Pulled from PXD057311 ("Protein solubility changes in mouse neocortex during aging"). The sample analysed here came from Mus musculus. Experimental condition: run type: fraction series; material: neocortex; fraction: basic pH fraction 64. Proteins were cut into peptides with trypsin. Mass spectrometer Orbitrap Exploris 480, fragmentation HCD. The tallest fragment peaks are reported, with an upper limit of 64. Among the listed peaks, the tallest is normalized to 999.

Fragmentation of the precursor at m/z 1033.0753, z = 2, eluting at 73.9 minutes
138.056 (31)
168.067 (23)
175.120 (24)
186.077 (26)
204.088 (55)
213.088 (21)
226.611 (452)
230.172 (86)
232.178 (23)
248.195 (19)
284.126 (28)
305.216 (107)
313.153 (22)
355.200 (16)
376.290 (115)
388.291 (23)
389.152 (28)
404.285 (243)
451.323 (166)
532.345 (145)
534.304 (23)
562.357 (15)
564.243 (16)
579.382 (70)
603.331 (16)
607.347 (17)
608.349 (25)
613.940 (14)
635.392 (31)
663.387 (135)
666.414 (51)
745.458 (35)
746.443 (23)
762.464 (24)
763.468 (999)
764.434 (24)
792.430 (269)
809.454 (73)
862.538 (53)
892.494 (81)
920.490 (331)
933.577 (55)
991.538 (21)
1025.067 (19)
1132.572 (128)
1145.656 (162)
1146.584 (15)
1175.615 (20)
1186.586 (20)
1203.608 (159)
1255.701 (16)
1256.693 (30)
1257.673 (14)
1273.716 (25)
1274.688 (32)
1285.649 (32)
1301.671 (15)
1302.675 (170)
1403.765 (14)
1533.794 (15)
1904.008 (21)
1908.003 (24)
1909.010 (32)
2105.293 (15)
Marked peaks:
451.323 y1
579.382 y2
666.414 y3
763.468 y4
862.538 y5
933.577 y6
1145.656 y8
1273.716 y9
1533.794 y11
404.285 b1
532.345 b2
663.387 b3
792.430 b4
920.490 b5
1132.572 b7
1203.608 b8
1302.675 b9
562.357 y2-NH3
745.458 y4-H2O
746.443 y4-NH3
1255.701 y9-H2O
1256.693 y9-NH3
1186.586 b8-NH3
1285.649 b9-NH3
376.290 a1
635.392 a3
764.434 a4
892.494 a5
1175.615 a8
1274.688 a9
213.088 internal PD
284.126 internal PDA
313.153 internal PSQ
355.200 internal AVPS
389.152 internal QME
305.216 intact tag
Candidates: {"[TMTpro]-VQMEQPDAVPSQK[TMTpro]": "99%"}
PTMs: a TMTpro tag on the N-terminus and a TMTpro tag on K13; Theoretical neutral mass: 2064.1171 Da; Precursor mass error: +9.2 ppm; Bonds covered: 11 of 12; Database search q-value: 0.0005; Protein's organism: Mus musculus; Observed mass: 2064.136 Da; Residues whose order the peaks leave open: P6-D7